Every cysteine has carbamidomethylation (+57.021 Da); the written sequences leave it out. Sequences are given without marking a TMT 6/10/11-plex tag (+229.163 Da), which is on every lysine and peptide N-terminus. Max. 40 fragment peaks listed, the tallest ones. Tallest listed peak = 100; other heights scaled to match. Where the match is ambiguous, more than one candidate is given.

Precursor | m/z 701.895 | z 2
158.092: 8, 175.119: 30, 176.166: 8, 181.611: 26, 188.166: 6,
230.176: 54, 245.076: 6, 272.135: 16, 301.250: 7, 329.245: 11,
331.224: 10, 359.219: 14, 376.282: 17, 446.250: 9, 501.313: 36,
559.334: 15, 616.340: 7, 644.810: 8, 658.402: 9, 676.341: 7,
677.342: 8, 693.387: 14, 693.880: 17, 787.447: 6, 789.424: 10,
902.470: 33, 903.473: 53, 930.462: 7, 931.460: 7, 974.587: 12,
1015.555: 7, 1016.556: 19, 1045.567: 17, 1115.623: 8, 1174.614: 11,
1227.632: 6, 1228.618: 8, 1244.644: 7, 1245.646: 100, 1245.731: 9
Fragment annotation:
y4	501.313
b6	902.470
y1	175.119
y2-NH3	272.135
b3	559.334
b1	359.219
precursor-NH3++	693.387
a1	331.224
b2	446.250
b4	658.402
y1-NH3	158.092
b7	1015.555
y5	616.340
b5	787.447
Possible sequences:
1. ESLVEDLVNR | firm
PTMs: only the fixed ones | Calculated mass: 1401.7666 Da | Intensity explained: 32% | Bonds covered: 8 of 9 | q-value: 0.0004 | Protein: Chaperone protein DnaK (dnaK, P0A6Z0) | Taxon: Escherichia coli | Neutral mass: 1401.775 Da | Termini: one end was not made by the enzyme | Order not shown by the fragments: V8-N9

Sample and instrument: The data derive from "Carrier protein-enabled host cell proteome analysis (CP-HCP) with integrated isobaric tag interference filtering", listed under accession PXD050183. The biological source of the sample is Escherichia coli. Peptides were produced with trypsin as the protease. Data were collected with HCD fragmentation on Orbitrap Fusion.